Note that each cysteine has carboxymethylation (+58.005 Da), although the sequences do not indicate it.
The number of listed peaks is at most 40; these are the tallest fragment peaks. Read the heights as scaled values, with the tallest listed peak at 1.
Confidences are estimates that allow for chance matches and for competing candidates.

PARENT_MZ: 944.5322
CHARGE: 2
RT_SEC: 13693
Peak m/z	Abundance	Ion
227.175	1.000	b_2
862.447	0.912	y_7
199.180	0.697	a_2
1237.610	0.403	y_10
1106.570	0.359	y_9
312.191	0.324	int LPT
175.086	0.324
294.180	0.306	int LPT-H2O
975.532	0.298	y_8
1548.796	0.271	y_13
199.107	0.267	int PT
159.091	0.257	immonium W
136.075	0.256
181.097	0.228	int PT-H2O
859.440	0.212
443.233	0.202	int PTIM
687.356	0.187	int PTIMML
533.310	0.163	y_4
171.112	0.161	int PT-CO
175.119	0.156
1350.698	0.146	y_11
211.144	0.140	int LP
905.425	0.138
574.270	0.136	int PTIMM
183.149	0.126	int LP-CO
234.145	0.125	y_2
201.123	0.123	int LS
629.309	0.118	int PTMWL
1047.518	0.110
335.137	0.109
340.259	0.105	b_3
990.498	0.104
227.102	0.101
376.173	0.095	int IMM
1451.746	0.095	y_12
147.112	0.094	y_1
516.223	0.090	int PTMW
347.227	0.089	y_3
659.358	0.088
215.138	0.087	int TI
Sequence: IILPTIMMLPTMWLSK 99%
Formula: C89H150N18O20S3
Explained intensity: 83%
Backbone bonds with an ion: 12 of 15
Source protein: NADH-ubiquinone oxidoreductase chain 4 (ND4, E1CJB8)
Protein positions: 4-19
Protein's organism: Callithrix jacchus
Neutral mass: 1887.050 Da

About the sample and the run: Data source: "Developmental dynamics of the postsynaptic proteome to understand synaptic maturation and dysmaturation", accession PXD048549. The study covers Callithrix jacchus and Mus musculus. Sample conditions: health: normal; time: adult; extract: postsynaptic density fraction. Digestion: trypsin. Instrument: Q Exactive HF-X, HCD.